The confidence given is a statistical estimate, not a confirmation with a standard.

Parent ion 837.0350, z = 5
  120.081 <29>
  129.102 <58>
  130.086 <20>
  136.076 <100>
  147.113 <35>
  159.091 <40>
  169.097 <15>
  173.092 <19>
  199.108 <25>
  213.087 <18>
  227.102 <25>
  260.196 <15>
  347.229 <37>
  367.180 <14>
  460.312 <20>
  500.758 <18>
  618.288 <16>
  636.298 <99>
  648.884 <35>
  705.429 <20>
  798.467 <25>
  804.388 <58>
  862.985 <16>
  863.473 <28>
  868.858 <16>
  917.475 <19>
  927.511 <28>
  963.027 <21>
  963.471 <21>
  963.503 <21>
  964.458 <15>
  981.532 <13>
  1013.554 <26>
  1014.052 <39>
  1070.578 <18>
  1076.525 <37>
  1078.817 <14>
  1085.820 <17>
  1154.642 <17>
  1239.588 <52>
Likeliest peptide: KSDLFQEDLYPPTAGPDPALTAEEWLGGRDAGPLLISLK, probability 0.90
Elemental formula: C190H294N46O60
Theoretical neutral mass: 4180.1368 Da
Mass error: +0.4 ppm
Bond coverage: 13 of 38
From protein: Coronin-1A (CORO1A, P31146)
Protein positions: 355-393
Protein's organism: Homo sapiens
Precursor neutral mass: 4180.139 Da
Residues the ladder does not order: K1-L9, P11-L20, G27-L35
Interpreted peaks:
- imm. F, 120.081
- y1-18, 129.102
- y1-17, 130.086
- imm. Y, 136.076
- y1, 147.113
- imm. W, 159.091
- internal-PA, 169.097
- internal-TA, 173.092
- b2-17, 199.108
- internal-PD, 213.087
- y2, 260.196
- y3, 347.229
- y4, 460.312
- y13^2, 648.884
- y14^2, 705.429
- y15^2, 798.467
- y16^2, 862.985
- y17^2, 927.511
- y18^2, 963.027
- y29^3, 981.532
- y19^2, 1013.554
- y19^2 isotope, 1014.052
- b9, 1076.525
- b10, 1239.588

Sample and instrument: This sample is of Homo sapiens origin. The sample: material: peripheral blood mononuclear cells; treatment: untreated control; extract: nuclear proteins; method: Q Exactive LC-MS/MS. Protease used: trypsin. Fragmented using HCD.